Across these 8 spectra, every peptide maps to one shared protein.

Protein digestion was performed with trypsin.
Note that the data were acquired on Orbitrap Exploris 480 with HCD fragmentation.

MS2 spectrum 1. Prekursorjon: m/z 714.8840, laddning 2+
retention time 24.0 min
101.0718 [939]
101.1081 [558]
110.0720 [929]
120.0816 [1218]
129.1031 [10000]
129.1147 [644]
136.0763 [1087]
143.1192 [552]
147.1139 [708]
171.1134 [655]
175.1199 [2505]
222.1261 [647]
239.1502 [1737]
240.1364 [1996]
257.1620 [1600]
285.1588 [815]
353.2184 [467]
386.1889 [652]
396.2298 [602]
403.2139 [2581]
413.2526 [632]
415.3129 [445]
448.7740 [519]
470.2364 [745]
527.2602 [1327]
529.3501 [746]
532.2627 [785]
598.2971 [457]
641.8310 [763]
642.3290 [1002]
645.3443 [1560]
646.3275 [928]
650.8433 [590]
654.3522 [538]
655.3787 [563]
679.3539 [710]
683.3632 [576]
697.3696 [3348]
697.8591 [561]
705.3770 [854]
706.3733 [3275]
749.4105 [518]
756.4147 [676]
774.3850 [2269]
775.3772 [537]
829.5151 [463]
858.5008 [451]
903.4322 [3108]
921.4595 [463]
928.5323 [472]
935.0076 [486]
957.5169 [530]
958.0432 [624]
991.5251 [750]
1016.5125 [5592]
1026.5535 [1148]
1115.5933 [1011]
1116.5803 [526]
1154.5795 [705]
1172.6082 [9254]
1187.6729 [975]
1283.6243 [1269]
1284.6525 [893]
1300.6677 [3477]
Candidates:
* KQGVLEELEPMR (confident)
Fragment ions: 1172.61 y10, 1016.51 y8, 1300.67 y11, 706.37 precursor-NH3 2+, 903.43 y7, 403.21 y3, 175.12 y1, 774.39 y6, 240.14 b2-NH3, 239.15 b2-H2O, 257.16 b2, 645.34 y5, 1283.62 y11-NH3, 1026.55 b9, 1115.59 y9, 642.33 y11-NH3 2+, 101.07 imm Q, 285.16 int. QGV, 532.26 y4, 641.83 y11-H2O 2+, 1154.58 y10-H2O, 386.19 y3-NH3, 129.11 imm R, 413.25 b4, 396.23 b4-NH3, 650.84 y11 2+, 655.38 b6, 101.11 a1

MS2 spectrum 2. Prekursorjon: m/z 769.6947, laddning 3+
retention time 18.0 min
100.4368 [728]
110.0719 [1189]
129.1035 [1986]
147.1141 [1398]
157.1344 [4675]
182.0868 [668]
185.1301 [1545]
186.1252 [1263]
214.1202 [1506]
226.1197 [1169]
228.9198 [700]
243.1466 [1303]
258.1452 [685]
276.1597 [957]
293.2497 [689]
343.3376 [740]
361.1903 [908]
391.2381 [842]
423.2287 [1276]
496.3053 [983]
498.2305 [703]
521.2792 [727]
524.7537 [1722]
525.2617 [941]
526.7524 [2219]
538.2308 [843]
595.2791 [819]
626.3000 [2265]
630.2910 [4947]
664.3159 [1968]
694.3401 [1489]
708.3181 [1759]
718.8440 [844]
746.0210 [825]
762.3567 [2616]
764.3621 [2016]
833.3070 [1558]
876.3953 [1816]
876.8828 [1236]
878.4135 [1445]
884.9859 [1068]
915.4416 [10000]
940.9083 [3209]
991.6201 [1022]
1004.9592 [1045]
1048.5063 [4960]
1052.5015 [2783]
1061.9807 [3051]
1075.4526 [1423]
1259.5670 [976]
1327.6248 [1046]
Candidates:
* AINKEMGREDDPGAEAAEFEK (confident)
Fragment ions: 1048.51 y10, 630.29 b11 2+, 157.13 a2, 940.91 y17 2+, 1061.98 y19 2+, 129.10 y1-H2O, 876.40 y16 2+, 708.32 y19 3+, 524.75 y10 2+, 185.13 b2, 694.34 y6, 878.41 b17 2+, 147.11 y1, 423.23 y3, 226.12 int. PGA, 1004.96 y18 2+, 1259.57 b11, 276.16 y2, 746.02 y20 3+, 258.15 y2-H2O

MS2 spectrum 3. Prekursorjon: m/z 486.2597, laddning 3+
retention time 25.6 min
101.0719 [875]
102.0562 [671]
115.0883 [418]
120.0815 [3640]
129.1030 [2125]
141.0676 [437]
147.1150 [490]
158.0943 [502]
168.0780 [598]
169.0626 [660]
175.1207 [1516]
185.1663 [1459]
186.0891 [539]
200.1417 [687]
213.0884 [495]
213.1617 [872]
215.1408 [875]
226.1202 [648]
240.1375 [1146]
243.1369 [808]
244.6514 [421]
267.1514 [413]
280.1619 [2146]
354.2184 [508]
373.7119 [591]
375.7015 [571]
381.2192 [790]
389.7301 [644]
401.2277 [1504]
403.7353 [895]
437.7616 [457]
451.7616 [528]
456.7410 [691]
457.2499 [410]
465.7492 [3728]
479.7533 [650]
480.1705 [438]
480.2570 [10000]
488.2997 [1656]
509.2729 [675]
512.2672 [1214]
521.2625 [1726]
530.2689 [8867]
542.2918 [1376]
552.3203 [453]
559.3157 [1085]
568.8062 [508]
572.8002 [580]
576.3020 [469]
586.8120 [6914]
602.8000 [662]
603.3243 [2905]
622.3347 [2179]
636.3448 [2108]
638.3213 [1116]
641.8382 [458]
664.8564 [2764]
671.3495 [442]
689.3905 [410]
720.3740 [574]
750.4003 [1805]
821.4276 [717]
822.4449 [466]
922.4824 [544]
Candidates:
* QGVLEELEPMRR (confident)
Fragment ions: 480.26 precursor-H2O 3+, 530.27 y8 2+, 586.81 y9 2+, 465.75 y7 2+, 664.86 y11 2+, 280.16 y4 2+, 636.34 y10 2+, 521.26 y8-H2O 2+, 175.12 y1, 401.23 y6 2+, 185.17 int. VL-CO, 542.29 y4-NH3, 638.32 b6-H2O, 559.32 y4, 101.07 a1, 215.14 int. LE-CO, 213.16 int. VL, 243.14 int. LE, 381.22 b4-NH3, 456.74 y7-H2O 2+, 509.27 b5-H2O, 102.06 imm E, 169.06 b2-NH3, 168.08 b2-H2O, 186.09 b2, 158.09 a2, 641.84 b11 2+, 267.15 b3-H2O

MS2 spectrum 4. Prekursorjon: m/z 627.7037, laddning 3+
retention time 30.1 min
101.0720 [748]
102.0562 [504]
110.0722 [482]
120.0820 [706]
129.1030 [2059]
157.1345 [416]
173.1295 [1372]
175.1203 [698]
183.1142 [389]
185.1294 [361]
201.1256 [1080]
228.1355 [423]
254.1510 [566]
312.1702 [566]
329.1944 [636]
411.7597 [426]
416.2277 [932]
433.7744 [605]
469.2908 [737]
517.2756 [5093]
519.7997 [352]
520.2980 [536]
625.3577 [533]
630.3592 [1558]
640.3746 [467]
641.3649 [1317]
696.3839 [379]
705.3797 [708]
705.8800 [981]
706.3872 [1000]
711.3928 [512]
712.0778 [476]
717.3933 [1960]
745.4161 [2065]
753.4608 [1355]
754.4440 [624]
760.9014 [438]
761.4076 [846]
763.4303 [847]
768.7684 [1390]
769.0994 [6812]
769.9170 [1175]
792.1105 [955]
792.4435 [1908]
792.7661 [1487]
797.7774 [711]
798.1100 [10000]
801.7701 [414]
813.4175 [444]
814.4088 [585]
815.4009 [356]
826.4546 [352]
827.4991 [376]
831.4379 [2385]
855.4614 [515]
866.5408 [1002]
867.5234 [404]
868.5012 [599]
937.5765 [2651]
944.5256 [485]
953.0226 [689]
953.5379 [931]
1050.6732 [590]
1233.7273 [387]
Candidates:
* KLAPETILAINSITSPGR (confident)
Fragment ions: 517.28 y5, 937.58 b9, 831.44 y8, 717.39 y7, 630.36 y6, 753.46 b7, 866.54 b8, 416.23 y4, 469.29 b9 2+, 175.12 y1, 329.19 y3, 433.77 b8 2+, 1050.67 b10, 814.41 y8-NH3, 312.17 y3-NH3, 625.36 int. PETILA, 102.06 imm E, 944.53 y9, 640.37 b6, 813.42 y8-H2O, 1233.73 b12-H2O

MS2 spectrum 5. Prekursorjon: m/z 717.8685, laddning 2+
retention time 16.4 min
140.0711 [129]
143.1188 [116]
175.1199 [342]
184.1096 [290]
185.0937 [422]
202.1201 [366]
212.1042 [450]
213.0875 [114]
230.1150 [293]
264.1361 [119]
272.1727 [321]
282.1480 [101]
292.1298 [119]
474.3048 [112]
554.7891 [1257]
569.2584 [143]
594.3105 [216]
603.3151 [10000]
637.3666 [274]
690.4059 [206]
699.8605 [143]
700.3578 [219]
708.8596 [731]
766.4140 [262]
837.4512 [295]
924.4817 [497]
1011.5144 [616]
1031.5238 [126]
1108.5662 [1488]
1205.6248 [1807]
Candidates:
* QTPPSSAEYTVVR (confident)
Fragment ions: 603.32 y11 2+, 1205.62 y11, 1108.57 y10, 554.79 y10 2+, 708.86 precursor-H2O 2+, 1011.51 y9, 924.48 y8, 212.10 b2-H2O, 185.09 int. PS, 202.12 a2, 175.12 y1, 837.45 y7, 230.12 b2, 637.37 y5, 766.41 y6, 594.31 y11-H2O 2+, 569.26 int. PPSSAE, 264.14 int. PPS-H2O, 213.09 b2-NH3, 474.30 y4, 282.15 int. PPS

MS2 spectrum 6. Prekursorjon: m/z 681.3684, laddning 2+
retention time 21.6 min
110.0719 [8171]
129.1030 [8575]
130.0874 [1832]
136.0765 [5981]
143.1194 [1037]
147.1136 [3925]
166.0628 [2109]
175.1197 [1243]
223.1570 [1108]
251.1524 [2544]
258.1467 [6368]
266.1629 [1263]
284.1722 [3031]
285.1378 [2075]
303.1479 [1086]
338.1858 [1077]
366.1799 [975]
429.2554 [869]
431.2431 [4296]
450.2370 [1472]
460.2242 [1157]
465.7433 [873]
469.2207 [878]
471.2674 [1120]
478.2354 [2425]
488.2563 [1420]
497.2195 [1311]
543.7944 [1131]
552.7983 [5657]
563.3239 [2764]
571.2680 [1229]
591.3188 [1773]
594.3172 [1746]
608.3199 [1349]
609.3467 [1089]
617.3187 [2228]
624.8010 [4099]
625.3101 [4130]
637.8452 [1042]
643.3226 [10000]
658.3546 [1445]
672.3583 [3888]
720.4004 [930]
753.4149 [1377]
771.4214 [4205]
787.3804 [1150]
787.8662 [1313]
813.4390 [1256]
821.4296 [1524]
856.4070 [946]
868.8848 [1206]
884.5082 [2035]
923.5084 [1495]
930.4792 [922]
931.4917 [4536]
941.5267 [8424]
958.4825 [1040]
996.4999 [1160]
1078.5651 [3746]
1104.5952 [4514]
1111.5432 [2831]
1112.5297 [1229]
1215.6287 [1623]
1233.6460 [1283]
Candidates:
* SGLYGLKPDFHK (confident)
Fragment ions: 643.32 y5, 129.10 y1-H2O, 941.53 y8, 110.07 imm H, 258.15 b3, 136.08 imm Y, 552.80 y9 2+, 931.49 b9, 1104.60 y9, 431.24 y3, 771.42 y6, 625.31 y5-H2O, 147.11 y1, 672.36 precursor-H2O 2+, 1078.57 b10, 284.17 y2, 563.32 a6, 478.24 b5, 285.14 int. FH, 884.51 y7, 130.09 y1-NH3, 591.32 b6, 1215.63 b11, 923.51 y8-H2O, 450.24 a5, 488.26 int. KPDF, 753.41 y6-H2O, 608.32 b11 2+, 497.22 int. PDFH, 266.16 y2-H2O, 460.22 b5-H2O, 543.79 y9-H2O 2+, 471.27 y8 2+, 609.35 y10 2+, 637.85 y11 2+

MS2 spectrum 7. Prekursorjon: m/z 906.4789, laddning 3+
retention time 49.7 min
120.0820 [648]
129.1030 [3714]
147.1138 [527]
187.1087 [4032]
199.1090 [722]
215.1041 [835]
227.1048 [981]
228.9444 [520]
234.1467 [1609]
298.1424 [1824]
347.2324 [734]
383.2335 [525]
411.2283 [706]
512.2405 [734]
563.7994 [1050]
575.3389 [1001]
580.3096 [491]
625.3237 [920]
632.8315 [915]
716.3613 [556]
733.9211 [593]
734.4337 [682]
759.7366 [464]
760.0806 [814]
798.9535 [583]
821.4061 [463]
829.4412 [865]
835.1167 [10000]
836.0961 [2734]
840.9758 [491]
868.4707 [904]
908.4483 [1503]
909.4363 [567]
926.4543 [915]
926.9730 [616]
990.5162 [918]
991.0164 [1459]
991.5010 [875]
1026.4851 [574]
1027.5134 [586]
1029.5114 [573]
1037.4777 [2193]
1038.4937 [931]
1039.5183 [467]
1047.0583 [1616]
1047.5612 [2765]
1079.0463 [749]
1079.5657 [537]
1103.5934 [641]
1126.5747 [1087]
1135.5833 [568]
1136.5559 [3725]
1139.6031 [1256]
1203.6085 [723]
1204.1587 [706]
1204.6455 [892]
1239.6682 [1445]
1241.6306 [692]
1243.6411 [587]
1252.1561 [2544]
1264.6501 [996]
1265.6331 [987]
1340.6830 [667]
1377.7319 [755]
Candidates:
* DVPEAILKDMEVIKVESMDEVLSK (confident)
Fragment ions: 835.12 y22 3+, 187.11 a2, 1136.56 y10, 129.10 y1-H2O, 1047.56 y18 2+ isotope, 1252.16 y22 2+, 1037.48 y9, 298.14 int. PEA, 1047.06 y18 2+, 234.15 y2, 908.45 y8, 991.02 y17 2+ isotope, 575.34 y5, 1264.65 y11, 625.32 b6, 990.52 y17 2+, 632.83 y11 2+, 926.45 y16 2+, 215.10 b2, 1377.73 y12, 347.23 y3, 512.24 b5, 1203.61 y21 2+, 411.23 int. PEAI, 1241.63 b11, 1340.68 b12, 1103.59 y19 2+, 1243.64 y22-NH3 2+, 147.11 y1, 840.98 b15 2+, 821.41 y7

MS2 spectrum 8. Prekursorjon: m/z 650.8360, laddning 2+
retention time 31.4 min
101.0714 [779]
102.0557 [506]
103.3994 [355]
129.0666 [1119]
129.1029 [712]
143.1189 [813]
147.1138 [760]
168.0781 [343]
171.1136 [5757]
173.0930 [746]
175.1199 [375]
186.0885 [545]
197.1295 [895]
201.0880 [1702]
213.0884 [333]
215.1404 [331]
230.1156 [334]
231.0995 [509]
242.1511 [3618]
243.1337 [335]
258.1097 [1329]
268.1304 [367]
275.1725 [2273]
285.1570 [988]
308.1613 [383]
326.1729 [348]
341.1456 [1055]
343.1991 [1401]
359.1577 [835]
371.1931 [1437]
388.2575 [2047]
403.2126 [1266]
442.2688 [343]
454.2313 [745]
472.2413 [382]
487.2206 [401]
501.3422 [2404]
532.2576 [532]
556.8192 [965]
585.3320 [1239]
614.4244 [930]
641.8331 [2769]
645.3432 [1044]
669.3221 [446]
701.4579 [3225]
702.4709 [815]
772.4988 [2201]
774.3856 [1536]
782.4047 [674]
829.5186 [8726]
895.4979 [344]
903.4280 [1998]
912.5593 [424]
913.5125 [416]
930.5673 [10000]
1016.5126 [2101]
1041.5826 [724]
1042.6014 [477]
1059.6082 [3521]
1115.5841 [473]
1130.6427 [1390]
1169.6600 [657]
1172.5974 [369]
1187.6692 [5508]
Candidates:
* QGVLEELEPMR (confident)
Fragment ions: 641.83 precursor-H2O 2+, 1016.51 y8, 903.43 y7, 774.39 y6, 403.21 y3, 645.34 y5, 285.16 b3, 101.07 a1, 186.09 b2, 532.26 y4, 102.06 imm E, 1115.58 y9, 175.12 y1, 1172.60 y10, 268.13 b3-NH3, 168.08 b2-H2O
Probable co-eluting peptide: IGAETGASILLGAK (2+, m/z 650.88): 147.11 y1, 171.11 b2, 242.15 b3, 275.17 y3, 371.19 b4, 388.26 y4, 472.24 b5, 501.34 y5, 614.42 y6, 701.46 y7, 772.50 y8, 829.52 y9, 930.57 y10, 1059.61 y11, 1130.64 y12, 1187.67 y13

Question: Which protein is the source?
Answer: Lon protease (lon, A0A4P6HRY7, Solidesulfovibrio carbinolicus).

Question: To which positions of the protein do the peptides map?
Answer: KLAPETILAINSITSPGR (159-176), KQGVLEELEPMR (192-203), QGVLEELEPMR (193-203), QGVLEELEPMRR (193-204), AINKEMGREDDPGAEAAEFEK (248-268), QTPPSSAEYTVVR (292-304), SGLYGLKPDFHK (663-674), DVPEAILKDMEVIKVESMDEVLSK (760-783).

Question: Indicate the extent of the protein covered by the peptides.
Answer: The sequence coverage is 101 of 819 residues, equal to 12%.